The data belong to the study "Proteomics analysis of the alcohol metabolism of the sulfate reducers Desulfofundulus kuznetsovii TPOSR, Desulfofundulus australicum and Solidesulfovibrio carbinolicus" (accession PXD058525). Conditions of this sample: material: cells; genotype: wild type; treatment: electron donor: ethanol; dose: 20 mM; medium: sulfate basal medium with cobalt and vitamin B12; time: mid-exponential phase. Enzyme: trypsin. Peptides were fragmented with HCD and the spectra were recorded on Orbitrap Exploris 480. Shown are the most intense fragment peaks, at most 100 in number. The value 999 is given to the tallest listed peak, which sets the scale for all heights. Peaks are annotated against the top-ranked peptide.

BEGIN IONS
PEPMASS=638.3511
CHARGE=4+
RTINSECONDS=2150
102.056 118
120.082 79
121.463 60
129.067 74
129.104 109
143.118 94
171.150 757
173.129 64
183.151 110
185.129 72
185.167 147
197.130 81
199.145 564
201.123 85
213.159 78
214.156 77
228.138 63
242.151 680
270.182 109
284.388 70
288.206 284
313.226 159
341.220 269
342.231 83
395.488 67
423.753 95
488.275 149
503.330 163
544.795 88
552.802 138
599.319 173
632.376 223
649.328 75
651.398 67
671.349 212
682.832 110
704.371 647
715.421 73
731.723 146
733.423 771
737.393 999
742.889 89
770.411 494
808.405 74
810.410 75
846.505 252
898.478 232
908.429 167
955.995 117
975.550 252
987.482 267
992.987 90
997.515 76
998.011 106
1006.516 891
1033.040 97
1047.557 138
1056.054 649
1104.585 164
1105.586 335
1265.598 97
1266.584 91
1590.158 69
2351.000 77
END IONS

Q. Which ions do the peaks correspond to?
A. 503.33 y4, 632.38 y5 +E, 733.42 y6 +T, 846.51 y7 +L, 423.75 y7 2+, 975.55 y8 +E, 488.28 y8 2+, 1104.59 y9 +E, 552.80 y9 2+, 898.48 y15 2+, 599.32 y15 3+, 956.00 y16 2+ +D, 1006.52 y17 2+ +T, 671.35 y17 3+, 1056.05 y18 2+ +V, 704.37 y18 3+, 1105.59 y19 2+ +V, 737.39 y19 3+, 770.41 y20 3+ +V, 129.07 b2 +AG, 242.15 b3 +I, 341.22 b4 +V, 129.10 y1-H2O, 715.42 y6-H2O, 997.52 y17-H2O 2+, 998.01 y17-NH3 2+, 214.16 a3, 313.23 a4, 171.15 internal-VV-CO, 173.13 internal-VT-CO, 185.17 internal-IV-CO, 199.15 internal-VV, 201.12 internal-VT, 213.16 internal-IV, 270.18 internal-GIV, 102.06 immonium E, 120.08 immonium F

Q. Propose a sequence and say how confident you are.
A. AGIVVVTDFRGMTVEELTELRSK, 0.99

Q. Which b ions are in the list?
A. b2, b3 and b4.

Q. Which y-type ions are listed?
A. y4, y5, y6, y7, y8, y9, y15, y16, y17, y18, y19 and y20.

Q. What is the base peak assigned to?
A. m/z 737.393 = y19 3+; the last 19 residues (VVTDFRGMTVEELTELRSK), charge 3+.

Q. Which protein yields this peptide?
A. Large ribosomal subunit protein uL10 (rplJ, A0A4P6HP54, Solidesulfovibrio carbinolicus), residues 20 to 42.